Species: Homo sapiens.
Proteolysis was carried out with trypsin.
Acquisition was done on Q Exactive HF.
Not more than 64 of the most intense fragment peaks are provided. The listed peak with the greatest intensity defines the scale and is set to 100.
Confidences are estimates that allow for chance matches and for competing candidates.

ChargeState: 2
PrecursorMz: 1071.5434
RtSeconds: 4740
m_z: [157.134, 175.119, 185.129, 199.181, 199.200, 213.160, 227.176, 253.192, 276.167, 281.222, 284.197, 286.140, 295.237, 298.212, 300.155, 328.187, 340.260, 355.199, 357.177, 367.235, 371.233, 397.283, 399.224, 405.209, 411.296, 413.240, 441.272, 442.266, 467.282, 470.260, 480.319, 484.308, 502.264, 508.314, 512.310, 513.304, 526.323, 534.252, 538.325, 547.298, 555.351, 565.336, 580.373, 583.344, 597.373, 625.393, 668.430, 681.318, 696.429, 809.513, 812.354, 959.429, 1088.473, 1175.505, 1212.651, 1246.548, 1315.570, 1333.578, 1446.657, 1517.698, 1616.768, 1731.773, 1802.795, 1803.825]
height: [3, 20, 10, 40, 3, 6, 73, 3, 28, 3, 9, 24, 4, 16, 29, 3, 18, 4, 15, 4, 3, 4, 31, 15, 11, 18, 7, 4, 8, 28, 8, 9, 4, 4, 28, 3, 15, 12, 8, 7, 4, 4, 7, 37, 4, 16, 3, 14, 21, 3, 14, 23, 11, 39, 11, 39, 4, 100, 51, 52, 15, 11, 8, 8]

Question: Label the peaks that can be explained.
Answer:
157.134,internal IA-CO
175.119,y1
185.129,internal IA
199.181,a2
227.176,b2
276.167,y2
284.197,internal VAI
286.140,internal ADV
298.212,internal LIA
300.155,internal IAD
340.260,b3
357.177,internal ADVA
399.224,internal IADV
405.209,y3
411.296,b4
413.240,internal LIAD
508.314,b5-H2O
526.323,b5
534.252,y4
625.393,b6
668.430,a7
681.318,y5
696.429,b7
809.513,b8
812.354,y6
959.429,y7
1088.473,y8
1175.505,y9
1246.548,y10
1315.570,y11-H2O
1333.578,y11
1446.657,y12
1517.698,y13
1616.768,y14

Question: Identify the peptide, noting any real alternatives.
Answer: LLIADVAISASEFMFEETR (almost certain)

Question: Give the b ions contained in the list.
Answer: b2, b3, b4, b5, b6, b7 and b8.

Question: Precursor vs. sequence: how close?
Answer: Using the theoretical m/z of 1071.5430, one obtains an error of +0.4 ppm.

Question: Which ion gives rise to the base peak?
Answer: The ion y11 accounts for m/z 1333.578: the last 11 residues (SASEFMFEETR), charge 1+.